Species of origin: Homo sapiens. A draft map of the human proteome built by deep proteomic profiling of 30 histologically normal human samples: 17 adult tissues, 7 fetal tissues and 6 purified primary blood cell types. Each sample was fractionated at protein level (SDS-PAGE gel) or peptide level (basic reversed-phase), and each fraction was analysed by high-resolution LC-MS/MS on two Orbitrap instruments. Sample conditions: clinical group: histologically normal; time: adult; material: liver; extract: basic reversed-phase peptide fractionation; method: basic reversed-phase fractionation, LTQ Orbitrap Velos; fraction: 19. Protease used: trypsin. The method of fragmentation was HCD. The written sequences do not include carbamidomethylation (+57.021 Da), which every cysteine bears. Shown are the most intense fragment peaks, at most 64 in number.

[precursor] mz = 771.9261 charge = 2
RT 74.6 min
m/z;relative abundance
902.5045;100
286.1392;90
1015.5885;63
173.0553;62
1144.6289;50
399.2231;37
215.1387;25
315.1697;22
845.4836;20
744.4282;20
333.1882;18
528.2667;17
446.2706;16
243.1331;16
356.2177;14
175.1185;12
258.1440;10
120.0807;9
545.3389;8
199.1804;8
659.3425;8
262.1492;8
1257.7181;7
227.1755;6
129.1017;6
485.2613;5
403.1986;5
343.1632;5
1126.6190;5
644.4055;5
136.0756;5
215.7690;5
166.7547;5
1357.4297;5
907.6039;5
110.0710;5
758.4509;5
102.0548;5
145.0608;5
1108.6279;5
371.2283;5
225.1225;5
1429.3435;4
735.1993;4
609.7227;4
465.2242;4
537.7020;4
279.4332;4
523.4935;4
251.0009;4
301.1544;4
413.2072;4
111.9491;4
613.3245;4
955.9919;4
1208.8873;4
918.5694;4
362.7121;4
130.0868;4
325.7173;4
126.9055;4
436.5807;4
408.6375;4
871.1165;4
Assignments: 102.0548 = immonium E | 145.0608 = a(1) | 173.0553 = b(1) | 175.1185 = y(1) | 199.1804 = int(LL-CO) | 215.1387 = int(LE-CO) | 225.1225 = int(LE-H2O) | 227.1755 = int(LL) | 243.1331 = int(LE) | 258.1440 = a(2) | 262.1492 = y(2) | 286.1392 = b(2) | 333.1882 = y(3) | 356.2177 = int(LLE) | 371.2283 = a(3) | 399.2231 = b(3) | 446.2706 = y(4) | 528.2667 = b(4) | 545.3389 = y(5) | 644.4055 = y(6) | 758.4509 = y(7) | 845.4836 = y(8) | 902.5045 = y(9) | 1015.5885 = y(10) | 1126.6190 = y(11)-H2O | 1144.6289 = y(11) | 1257.7181 = y(12)
Suggested sequence: [+43.0058]-ELLELGSNVVIASR
Confidence: very high
PTMs: carbamylation on the N-terminus | Chemical formula: C66H115N19O23 | Calculated monoisotopic mass: 1541.8413 Da | Mass error: -2.4 ppm | Intensity explained: 75% | Precursor neutral mass: 1541.838 Da | Residues whose order the peaks leave open: none